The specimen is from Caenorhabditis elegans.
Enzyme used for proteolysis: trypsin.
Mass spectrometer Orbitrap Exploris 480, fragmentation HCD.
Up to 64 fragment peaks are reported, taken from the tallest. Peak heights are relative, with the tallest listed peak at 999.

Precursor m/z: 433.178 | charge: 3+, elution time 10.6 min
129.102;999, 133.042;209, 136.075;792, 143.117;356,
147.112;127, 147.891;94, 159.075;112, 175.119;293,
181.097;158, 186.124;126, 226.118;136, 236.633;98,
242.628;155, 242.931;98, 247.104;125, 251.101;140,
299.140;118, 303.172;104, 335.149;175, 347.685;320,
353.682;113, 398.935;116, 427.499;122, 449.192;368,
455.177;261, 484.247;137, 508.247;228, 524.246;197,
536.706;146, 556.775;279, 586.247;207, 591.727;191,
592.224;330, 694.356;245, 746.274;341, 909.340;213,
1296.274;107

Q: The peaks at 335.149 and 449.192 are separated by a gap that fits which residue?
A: With a residue mass of 114.043, asparagine (N) matches the gap of 114.043.

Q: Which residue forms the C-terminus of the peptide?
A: Residue: arginine (R).

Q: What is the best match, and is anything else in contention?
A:
1) PQYYC[Carbamidomethyl]HNC[Carbamidomethyl]R, probability 0.99

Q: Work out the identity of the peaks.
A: immonium Y at 136.075 | y_3 at 449.192 | y_5 at 746.274 | y_8-NH3²⁺ at 592.224 | y_1 at 175.119 | y_6²⁺ at 455.177 | y_6 at 909.340 | immonium C(cam) at 133.042 | y_4 at 586.247 | y_2 at 335.149 | y_7²⁺ at 536.706 | b_2 at 226.118 | p-NH3³⁺ at 427.499

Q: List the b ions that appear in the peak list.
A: b2.